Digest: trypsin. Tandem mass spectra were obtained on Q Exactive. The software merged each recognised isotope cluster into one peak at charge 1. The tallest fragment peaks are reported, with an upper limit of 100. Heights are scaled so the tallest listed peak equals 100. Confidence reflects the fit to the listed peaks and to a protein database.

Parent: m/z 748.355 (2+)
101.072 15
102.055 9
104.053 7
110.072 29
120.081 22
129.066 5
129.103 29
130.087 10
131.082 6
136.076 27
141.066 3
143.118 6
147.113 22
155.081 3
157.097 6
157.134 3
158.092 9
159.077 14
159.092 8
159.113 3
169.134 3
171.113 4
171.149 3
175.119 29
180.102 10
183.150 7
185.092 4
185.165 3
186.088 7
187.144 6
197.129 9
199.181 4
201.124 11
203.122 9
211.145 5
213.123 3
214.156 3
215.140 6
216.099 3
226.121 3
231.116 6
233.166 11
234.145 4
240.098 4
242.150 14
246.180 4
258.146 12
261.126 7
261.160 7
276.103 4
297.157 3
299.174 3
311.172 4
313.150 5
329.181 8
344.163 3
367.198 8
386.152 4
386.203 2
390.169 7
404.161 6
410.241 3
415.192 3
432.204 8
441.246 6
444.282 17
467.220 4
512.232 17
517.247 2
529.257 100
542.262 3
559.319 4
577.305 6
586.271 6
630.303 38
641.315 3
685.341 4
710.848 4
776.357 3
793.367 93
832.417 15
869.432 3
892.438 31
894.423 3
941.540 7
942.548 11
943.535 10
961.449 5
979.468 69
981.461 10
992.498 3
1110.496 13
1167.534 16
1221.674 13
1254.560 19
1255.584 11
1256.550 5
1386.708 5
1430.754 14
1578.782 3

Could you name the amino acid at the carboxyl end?
Arginine, symbol R.

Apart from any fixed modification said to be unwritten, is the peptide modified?
Yes, report carbamidomethylation on C13.

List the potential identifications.
AGISGMSVYTPPC[Carbamidomethyl]R, 0.99

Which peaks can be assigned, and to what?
[(101.072, "a2"), (104.053, "M immonium"), (129.066, "b2"), (136.076, "Y immonium"), (143.118, "internal-GI-CO"), (158.092, "y1-NH3"), (171.113, "internal-GI"), (175.119, "y1"), (201.124, "internal-IS"), (214.156, "a3"), (242.150, "b3"), (258.146, "internal-GIS"), (276.103, "internal-SGM"), (311.172, "b4-H2O"), (329.181, "b4"), (386.203, "b5"), (432.204, "y3"), (512.232, "y4-NH3"), (517.247, "b6"), (529.257, "y4"), (586.271, "b7-H2O"), (630.303, "y5"), (685.341, "b8-H2O"), (793.367, "y6"), (892.438, "y7"), (961.449, "y8-H2O"), (979.468, "y8"), (1110.496, "y9"), (1167.534, "y10"), (1254.560, "y11")]